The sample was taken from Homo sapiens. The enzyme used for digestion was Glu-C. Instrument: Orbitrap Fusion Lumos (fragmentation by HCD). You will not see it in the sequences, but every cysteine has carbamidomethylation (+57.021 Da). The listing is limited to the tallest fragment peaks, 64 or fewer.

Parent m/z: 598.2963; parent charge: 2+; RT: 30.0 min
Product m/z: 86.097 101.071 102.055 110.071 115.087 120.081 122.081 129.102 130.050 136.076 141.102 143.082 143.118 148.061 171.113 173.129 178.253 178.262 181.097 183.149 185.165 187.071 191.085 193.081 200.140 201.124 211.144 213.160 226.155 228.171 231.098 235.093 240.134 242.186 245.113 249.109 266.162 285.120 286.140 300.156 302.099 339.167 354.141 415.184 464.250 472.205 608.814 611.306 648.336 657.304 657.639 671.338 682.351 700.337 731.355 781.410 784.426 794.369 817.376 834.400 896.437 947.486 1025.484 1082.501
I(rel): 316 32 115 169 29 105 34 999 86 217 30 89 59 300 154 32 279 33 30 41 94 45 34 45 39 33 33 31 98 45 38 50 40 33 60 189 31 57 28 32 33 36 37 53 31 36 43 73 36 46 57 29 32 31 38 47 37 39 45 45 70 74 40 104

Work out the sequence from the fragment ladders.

The precursor at m/z 598.2963, charge 2+, has a neutral mass of 1194.578 Da.

The y series is read from the C-terminus and starts from water plus a proton (19.018):
y1 148.061: +129.043 = E
y2 249.109: +101.048 = T
y(n) 611.306: +362.197 = an unassigned stretch
y(n) 781.410: +170.104 = possibly A + V, or G + L/I
y(n) 896.437: +115.027 = D
y(n) 1025.484: +129.047 = E
y(n) 1082.501: +57.017 = G
From the end of the y ladder to the whole peptide (MH+): 113.08 = L/I

We read the b series from the N-terminus, starting from a proton (1.007):
b2 171.113: +170.106 = possibly A + V, or G + L/I
b3 300.156: +129.043 = E
b4 415.184: +115.028 = D
b5 472.205: +57.021 = G
b(n) 784.426: +312.221 = perhaps R + R
b(n) 947.486: +163.060 = Y
End of the b ladder to MH+ - H2O: 230.09 = possibly E + T

Given the precursor mass, the b ion at 472.205 and the y ion at 611.306 break bonds that are 113.08 apart: L/I
Given the precursor mass, the b ion at 784.426 and the y ion at 611.306 break bonds that are 199.14 apart: possibly A + K

The steps fix LGEDGL{199.14}YTE, where a mass stands for residues that they leave open. L is written for L/I.

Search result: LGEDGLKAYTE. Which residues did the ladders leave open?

The gap of 199.14 is KA, calculated 199.132.
The peptide's calculated mass is 1194.577 Da.

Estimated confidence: 0.99
Fragment annotation: 86.097 is immonium L/I, 102.055 is immonium E, 130.050 is y1-H2O, 136.076 is immonium Y, 143.118 is a2, 148.061 is y1, 171.113 is b2, 231.098 is y2-H2O, 249.109 is y2, 286.140 is internal DGL, 300.156 is b3, 302.099 is internal GED, 415.184 is b4, 464.250 is internal KAYT, 472.205 is b5, 611.306 is y5, 781.410 is y7, 784.426 is b8, 896.437 is y8, 947.486 is b9, 1025.484 is y9, 1082.501 is y10